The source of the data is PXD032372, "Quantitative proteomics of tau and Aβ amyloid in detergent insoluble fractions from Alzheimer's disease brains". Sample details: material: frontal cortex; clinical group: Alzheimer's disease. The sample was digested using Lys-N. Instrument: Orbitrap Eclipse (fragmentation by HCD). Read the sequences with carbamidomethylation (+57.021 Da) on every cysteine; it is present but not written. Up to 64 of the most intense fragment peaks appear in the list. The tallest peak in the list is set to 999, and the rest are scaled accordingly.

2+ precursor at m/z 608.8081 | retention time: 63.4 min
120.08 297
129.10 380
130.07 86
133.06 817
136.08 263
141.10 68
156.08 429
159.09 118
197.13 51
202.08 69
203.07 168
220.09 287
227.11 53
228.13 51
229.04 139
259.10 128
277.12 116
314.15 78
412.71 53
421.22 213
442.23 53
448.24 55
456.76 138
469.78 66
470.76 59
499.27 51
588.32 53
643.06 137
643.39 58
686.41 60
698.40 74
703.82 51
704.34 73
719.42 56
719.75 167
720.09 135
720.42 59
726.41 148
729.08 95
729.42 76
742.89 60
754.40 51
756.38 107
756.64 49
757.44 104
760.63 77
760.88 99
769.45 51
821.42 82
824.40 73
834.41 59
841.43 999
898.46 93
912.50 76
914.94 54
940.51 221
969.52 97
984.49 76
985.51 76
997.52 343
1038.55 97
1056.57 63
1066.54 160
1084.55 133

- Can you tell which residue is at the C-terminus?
  N, that is, asparagine.

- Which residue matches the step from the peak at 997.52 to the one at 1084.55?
  The observed gap, 87.03, agrees with the residue mass of serine (S), 87.03.

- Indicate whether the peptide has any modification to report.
  Modifications to report: none.

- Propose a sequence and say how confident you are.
  #1 KRFFFDVGSN (confidence 0.99)

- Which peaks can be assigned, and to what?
  133.06 (y1 +N) | 220.09 (y2 +S) | 277.12 (y3 +G) | 726.41 (b5) | 841.43 (b6 +D) | 421.22 (b6 2+) | 940.51 (b7 +V) | 470.76 (b7 2+) | 997.52 (b8 +G) | 499.27 (b8 2+) | 1084.55 (b9 +S) | 202.08 (y2-H2O) | 203.07 (y2-NH3) | 259.10 (y3-H2O) | 824.40 (b6-NH3) | 412.71 (b6-NH3 2+) | 1066.54 (b9-H2O) | 1056.57 (a9) | 120.08 (F immonium)

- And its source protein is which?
  Transcriptional activator protein Pur-alpha (PURA, Q00577), residues 229 to 238.